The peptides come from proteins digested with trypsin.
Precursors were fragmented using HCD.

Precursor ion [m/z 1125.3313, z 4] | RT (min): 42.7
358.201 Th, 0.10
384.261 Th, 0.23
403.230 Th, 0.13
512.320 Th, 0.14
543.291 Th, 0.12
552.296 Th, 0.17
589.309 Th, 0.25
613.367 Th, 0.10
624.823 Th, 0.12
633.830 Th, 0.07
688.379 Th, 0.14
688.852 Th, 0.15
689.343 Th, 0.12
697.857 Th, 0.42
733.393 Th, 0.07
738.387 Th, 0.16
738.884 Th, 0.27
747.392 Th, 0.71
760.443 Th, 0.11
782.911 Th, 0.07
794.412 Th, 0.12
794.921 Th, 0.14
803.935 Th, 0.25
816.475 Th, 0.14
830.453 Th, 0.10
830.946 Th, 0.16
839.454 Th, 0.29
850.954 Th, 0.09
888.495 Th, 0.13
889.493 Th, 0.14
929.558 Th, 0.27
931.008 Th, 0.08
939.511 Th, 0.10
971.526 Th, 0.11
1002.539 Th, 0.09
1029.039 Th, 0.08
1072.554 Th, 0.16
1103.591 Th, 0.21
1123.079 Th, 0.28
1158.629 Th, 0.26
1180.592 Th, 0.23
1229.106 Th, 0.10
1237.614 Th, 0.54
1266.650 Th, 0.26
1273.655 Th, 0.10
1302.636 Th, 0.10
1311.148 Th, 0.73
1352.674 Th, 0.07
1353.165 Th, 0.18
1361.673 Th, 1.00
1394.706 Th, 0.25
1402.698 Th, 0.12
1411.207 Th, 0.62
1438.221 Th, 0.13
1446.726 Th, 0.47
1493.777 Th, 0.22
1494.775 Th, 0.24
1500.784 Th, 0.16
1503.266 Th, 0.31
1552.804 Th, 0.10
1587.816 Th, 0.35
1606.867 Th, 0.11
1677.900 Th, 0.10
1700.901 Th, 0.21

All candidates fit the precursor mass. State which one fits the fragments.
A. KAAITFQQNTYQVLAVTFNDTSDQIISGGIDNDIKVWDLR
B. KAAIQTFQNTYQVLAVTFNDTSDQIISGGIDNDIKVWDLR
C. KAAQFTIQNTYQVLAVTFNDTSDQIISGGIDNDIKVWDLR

The answer is KAAIQTFQNTYQVLAVTFNDTSDQIISGGIDNDIKVWDLR, option B. The number of matched b and y ions is 41 for A, 43 for B and 40 for C.

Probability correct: 0.99
Peaks accounted for: 1361.673 (y24(2+)), 1311.148 (y23(2+)), 747.392 (b13(2+)), 1411.207 (y25(2+)), 1237.614 (y22(2+)), 1446.726 (y26(2+)), 697.857 (b12(2+)), 1587.816 (y14), 1503.266 (y27(2+)), 839.454 (b15(2+)), 1123.079 (y20(2+)), 929.558 (y7), 738.884 (b13-17(2+)), 1266.650 (b11), 1158.629 (y9), 803.935 (b14(2+)), 589.309 (y4), 1394.706 (b12), 1494.775 (b13+i), 1180.592 (y21(2+)), 384.261 (b4), 1493.777 (b13), 1103.591 (b10), 1700.901 (y15), 1353.165 (y24-17(2+)), 552.296 (b10(2+)), 1500.784 (y13), 1072.554 (y19(2+)), 830.946 (b15-17(2+)), 738.387 (b13-18(2+)), 688.852 (b12-18(2+)), 688.379 (y5), 794.921 (y14(2+)+i), 816.475 (y6), 889.493 (b8+i), 512.320 (b5), 888.495 (b8), 1438.221 (y26-17(2+)), 403.230 (y3), 543.291 (b10-18(2+)), 624.823 (b11-18(2+)), 1402.698 (y25-17(2+)), 689.343 (b12-17(2+)), 794.412 (y14(2+)), 1606.867 (b14), 760.443 (b7), 971.526 (y17(2+)), 939.511 (b17(2+)), 1302.636 (y23-17(2+)), 1273.655 (y10), 1552.804 (y28(2+)), 1677.900 (b15), 1229.106 (y22-17(2+)), 830.453 (b15-18(2+)), 613.367 (b6), 1002.539 (b9), 850.954 (y15(2+)), 1029.039 (y18(2+)), 1352.674 (y24-18(2+)), 633.830 (b11(2+))